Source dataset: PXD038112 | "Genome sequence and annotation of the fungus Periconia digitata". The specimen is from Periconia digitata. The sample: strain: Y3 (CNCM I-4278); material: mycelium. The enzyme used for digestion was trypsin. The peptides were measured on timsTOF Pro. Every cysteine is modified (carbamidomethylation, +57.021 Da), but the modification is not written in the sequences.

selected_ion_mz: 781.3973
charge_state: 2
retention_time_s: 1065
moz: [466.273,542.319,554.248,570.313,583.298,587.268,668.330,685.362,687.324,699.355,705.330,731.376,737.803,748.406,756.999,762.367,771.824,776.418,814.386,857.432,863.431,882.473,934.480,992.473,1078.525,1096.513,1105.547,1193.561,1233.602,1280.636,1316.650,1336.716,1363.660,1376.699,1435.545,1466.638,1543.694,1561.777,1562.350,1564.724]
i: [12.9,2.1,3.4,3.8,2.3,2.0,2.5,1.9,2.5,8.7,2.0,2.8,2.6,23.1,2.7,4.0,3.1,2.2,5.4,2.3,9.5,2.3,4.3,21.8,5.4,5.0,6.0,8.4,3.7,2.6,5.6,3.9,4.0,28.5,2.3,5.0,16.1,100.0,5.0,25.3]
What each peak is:
b5-H2O+ 466.273
b8+ 699.355
y8+ 776.418
b10+ 857.432
y9+ 863.431
y10+ 934.480
y12+ 1078.525
y13+ 1193.561
y15+ 1363.660
Suggested sequence: VVAVDGSASAVATEGTK 0.90
Molecular formula: C65H112N18O26
Monoisotopic mass: 1560.7995 Da
Explained intensity: 16%
Bonds covered: 7 of 16
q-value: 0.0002
Protein: Uncharacterized protein (PDIGIT_LOCUS10866, A0A9W4UMU4)
Location: 24-40
Protein's organism: Periconia digitata
Observed mass: 1560.780 Da
Order not fixed by the main ion series: A3-V4, G6-S7, V11-K17